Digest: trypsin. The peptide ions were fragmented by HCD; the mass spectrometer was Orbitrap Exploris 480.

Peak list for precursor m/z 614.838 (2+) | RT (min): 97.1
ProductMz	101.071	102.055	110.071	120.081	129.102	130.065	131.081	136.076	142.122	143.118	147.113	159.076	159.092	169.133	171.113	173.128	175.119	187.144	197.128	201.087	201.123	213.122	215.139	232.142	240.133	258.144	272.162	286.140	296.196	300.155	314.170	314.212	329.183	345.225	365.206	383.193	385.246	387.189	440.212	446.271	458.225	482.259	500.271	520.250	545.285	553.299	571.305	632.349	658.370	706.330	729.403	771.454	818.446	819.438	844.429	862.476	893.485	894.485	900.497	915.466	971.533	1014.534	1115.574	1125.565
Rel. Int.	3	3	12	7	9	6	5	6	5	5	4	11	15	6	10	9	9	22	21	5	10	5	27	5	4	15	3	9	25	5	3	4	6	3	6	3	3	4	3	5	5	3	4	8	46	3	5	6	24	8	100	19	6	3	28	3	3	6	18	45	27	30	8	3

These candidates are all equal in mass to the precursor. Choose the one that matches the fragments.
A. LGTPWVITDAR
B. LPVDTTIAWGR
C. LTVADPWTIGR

C, that is, LTVADPWTIGR.

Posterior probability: 0.99
What each peak is: internal VA-CO 143.118; immonium W 159.092; internal VA 171.113; internal TV-CO 173.128; y(1) 175.119; a(2) 187.144; b(2)-H2O 197.128; internal TV 201.123; b(2) 215.139; y(2) 232.142; internal TVA 272.162; internal VAD 286.140; b(3)-H2O 296.196; y(3) 345.225; y(6)(2+) 365.206; internal VADP 383.193; b(4) 385.246; internal TVAD 387.189; y(4) 446.271; b(5)-H2O 482.259; b(5) 500.271; y(5) 632.349; y(6) 729.403; y(7) 844.429; y(8) 915.466; y(9) 1014.534; y(10) 1115.574